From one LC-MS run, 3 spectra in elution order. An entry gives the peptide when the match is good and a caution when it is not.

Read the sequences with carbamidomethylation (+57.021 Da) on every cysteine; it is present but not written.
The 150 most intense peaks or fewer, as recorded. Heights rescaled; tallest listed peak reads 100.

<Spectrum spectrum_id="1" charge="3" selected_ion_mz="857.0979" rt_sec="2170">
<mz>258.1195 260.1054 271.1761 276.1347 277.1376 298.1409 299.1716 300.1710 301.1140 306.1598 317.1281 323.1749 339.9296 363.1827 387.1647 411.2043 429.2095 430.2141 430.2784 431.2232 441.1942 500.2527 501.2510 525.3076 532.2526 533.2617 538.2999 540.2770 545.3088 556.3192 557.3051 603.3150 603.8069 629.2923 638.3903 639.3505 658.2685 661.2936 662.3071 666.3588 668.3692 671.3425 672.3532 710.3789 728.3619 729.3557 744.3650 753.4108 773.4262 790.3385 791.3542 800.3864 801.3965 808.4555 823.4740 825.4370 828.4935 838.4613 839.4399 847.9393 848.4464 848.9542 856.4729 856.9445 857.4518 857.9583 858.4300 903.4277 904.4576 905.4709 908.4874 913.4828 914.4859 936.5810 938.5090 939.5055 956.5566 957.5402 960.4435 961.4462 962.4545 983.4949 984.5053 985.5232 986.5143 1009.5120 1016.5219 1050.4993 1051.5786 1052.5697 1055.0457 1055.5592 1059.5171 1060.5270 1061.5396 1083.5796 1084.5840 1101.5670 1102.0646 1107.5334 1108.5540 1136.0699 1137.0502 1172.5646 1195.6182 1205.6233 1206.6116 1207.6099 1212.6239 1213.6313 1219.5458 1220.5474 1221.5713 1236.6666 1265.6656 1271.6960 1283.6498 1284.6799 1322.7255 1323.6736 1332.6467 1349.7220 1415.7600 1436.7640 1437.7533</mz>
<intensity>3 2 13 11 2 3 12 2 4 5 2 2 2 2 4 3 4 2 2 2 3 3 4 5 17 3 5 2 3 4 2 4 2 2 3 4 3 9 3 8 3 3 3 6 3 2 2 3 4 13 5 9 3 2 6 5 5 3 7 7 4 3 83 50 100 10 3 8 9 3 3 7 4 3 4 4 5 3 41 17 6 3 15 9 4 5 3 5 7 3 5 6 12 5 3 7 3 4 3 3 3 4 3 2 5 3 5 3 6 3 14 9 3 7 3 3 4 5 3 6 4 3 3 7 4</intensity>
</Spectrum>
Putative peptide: AGAVPAATAIIDGQLCVGLEEPEMR as its M+1 isotope
Certainty: 0.99
Other contenders: none in contention
Peak annotations:
* 258.1195 = y4-NH3 2+
* 271.1761 = a4
* 299.1716 = b4
* 301.1140 = internal DGQ
* 306.1598 = y2
* 317.1281 = internal CVG
* 387.1647 = y6-NH3 2+
* 430.2141 = internal LCVG
* 501.2510 = internal QLCV
* 525.3076 = internal PAATAI
* 532.2526 = y4
* 538.2999 = b7
* 639.3505 = b8
* 661.2936 = y5
* 710.3789 = b9
* 790.3385 = y6
* 823.4740 = b10
* 903.4277 = y7
* 960.4435 = y8
* 961.4462 = y8 13C
* 962.4545 = y8 13C2
* 1051.5786 = b12
* 1059.5171 = y9
* 1060.5270 = y9 13C
* 1061.5396 = y9 13C2
* 1219.5458 = y10
* 1220.5474 = y10 13C
* 1236.6666 = b14
* 1332.6467 = y11
* 1349.7220 = b15

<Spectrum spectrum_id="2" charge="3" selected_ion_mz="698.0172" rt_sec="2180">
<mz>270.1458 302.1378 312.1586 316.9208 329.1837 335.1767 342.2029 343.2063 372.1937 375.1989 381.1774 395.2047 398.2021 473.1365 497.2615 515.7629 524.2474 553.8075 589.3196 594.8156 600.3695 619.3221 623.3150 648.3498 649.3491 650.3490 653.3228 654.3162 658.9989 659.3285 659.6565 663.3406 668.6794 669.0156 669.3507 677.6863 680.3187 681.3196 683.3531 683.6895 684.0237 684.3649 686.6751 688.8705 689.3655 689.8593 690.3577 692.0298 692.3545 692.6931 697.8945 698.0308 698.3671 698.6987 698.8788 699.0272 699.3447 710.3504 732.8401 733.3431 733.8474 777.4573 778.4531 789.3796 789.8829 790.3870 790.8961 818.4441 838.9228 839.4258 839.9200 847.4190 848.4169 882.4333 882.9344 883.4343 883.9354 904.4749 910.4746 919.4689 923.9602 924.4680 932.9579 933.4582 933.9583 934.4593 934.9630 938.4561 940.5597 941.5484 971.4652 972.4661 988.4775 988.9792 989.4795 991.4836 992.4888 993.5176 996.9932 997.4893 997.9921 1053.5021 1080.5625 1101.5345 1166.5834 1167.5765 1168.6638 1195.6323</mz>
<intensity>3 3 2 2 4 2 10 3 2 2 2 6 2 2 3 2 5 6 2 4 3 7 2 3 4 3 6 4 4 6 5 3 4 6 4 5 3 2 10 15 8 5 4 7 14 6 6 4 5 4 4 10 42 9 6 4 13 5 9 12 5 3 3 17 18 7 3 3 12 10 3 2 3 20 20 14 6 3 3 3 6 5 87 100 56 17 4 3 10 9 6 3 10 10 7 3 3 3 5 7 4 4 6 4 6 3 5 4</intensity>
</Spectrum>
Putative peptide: VQTSVLSALAEGGFSVEGYR with a sodium ion in place of a proton (+21.982 Da) (unlocalised)
Certainty: 0.90
Other contenders: none in contention
Peak annotations:
* 312.1586 = y5 2+
* 329.1837 = b3
* 395.2047 = y3
* 398.2021 = b4-H2O
* 524.2474 = y4
* 623.3150 = y5
* 680.3187 = y13-H2O 2+
* 692.3545 = prec-NH3 3+
* 692.6931 = prec-NH3 3+ 13C
* 710.3504 = y6
* 732.8401 = y14 2+
* 733.3431 = y14 2+ 13C
* 733.8474 = y14 2+ 13C2
* 789.3796 = y15 2+
* 789.8829 = y15 2+ 13C
* 790.3870 = y15 2+ 13C2
* 838.9228 = y16 2+
* 839.4258 = y16 2+ 13C
* 839.9200 = y16 2+ 13C2
* 882.4333 = y17 2+
* 882.9344 = y17 2+ 13C
* 883.4343 = y17 2+ 13C2
* 883.9354 = y17 2+ 13C3
* 923.9602 = y18-H2O 2+
* 924.4680 = y18-H2O 2+ 13C
* 932.9579 = y18 2+
* 933.4582 = y18 2+ 13C
* 933.9583 = y18 2+ 13C2
* 934.4593 = y18 2+ 13C3
* 971.4652 = y9
* 972.4661 = y9 13C
* 988.4775 = y19-NH3 2+
* 988.9792 = y19-NH3 2+ 13C
* 989.4795 = y19-NH3 2+ 13C2
* 996.9932 = y19 2+
* 997.4893 = y19 2+ 13C
* 997.9921 = y19 2+ 13C2

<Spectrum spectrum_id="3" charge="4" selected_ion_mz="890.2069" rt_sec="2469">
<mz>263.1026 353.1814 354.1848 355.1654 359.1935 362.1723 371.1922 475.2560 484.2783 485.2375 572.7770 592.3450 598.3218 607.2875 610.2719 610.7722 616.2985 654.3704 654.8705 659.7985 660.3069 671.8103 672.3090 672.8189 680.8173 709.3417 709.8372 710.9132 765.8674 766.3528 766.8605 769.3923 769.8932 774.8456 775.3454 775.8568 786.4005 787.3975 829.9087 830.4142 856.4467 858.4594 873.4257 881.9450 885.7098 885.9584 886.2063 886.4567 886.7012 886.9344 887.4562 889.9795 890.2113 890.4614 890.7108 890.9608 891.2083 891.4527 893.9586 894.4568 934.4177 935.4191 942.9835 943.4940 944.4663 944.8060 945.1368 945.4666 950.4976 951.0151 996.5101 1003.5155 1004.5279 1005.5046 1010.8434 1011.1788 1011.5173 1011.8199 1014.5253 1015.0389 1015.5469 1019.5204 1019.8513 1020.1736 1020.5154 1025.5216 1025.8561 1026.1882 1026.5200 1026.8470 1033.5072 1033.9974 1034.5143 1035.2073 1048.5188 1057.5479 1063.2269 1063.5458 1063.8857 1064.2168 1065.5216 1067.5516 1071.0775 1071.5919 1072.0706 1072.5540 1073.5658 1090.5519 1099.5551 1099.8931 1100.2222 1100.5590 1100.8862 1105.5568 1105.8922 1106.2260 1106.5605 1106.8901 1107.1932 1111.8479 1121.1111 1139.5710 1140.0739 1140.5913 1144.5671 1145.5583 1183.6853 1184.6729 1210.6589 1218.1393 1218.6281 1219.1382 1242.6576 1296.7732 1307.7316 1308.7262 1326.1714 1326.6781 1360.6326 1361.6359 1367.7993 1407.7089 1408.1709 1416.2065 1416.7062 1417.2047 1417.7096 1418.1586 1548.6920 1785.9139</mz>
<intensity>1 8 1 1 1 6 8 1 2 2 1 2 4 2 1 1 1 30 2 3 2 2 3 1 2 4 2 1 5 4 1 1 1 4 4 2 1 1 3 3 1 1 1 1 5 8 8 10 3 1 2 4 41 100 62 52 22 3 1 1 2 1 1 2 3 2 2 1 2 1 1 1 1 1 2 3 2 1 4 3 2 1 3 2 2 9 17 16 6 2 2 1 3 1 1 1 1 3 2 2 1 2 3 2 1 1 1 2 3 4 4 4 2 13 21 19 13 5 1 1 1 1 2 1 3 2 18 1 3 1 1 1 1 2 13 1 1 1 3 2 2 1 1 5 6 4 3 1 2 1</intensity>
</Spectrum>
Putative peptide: none found

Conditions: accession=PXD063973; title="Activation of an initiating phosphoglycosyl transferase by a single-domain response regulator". Organism(s): Myxococcus xanthus DK 1622. Proteins were subjected to digestion with trypsin. Fragment spectra were generated by HCD and measured on Orbitrap Exploris 480.